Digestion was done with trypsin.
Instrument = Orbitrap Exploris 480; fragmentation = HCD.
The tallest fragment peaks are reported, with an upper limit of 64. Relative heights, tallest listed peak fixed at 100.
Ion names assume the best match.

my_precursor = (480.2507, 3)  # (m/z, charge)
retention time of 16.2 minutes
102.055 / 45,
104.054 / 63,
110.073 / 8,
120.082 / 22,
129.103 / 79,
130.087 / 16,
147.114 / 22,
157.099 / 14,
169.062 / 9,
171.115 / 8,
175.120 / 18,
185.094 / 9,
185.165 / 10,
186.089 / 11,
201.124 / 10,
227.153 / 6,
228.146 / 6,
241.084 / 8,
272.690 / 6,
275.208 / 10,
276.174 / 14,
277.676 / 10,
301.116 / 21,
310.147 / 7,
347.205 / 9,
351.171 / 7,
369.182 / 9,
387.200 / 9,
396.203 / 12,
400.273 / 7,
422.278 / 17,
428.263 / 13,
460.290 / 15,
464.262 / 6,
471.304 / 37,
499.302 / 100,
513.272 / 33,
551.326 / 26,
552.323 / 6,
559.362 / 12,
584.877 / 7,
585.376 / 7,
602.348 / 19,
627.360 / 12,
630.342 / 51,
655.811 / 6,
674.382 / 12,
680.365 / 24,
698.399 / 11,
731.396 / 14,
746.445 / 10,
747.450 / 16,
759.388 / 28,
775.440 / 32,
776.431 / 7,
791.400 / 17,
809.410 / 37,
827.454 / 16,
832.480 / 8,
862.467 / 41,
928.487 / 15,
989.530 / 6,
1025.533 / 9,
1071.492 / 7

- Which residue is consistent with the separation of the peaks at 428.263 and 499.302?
  Gap of 71.039 observed, consistent with residue mass 71.037 for alanine (A).

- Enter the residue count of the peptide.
  The peptide has 12 residues.

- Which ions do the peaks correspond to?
  147.114	y1+ +K
275.208	y2+ +K
422.278	y3+ +F
551.326	y4+ +E
680.365	y5+ +E
809.410	y6+ +E
228.146	b2+ +AR
428.263	b4+ +LS
499.302	b5+ +A
630.342	b6+ +M
759.388	b7+ +E
129.103	y1-H2O+
130.087	y1-NH3+
791.400	y6-H2O+
396.203	y6-H2O++
471.304	a5+
602.348	a6+
731.396	a7+
201.124	int. LS
276.174	int. FK
102.055	E immonium
104.054	M immonium
120.082	F immonium

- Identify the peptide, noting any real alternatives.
  ARLSAMEEEFKK (fairly confident, 90%)

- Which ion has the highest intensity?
  The ion at m/z 499.302 is b5+, corresponding to the first 5 residues (ARLSA), charge 1+.

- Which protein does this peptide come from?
  Ribonuclease G (C3Y92_07700, A0A4P6I5T2, Solidesulfovibrio carbinolicus), residues 469 to 480.

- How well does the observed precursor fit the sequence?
  Theoretical m/z 480.2501; mass error +1.2 ppm.

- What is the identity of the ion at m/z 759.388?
  The peak at m/z 759.388 is b7+: the first 7 residues (ARLSAME), charge 1+.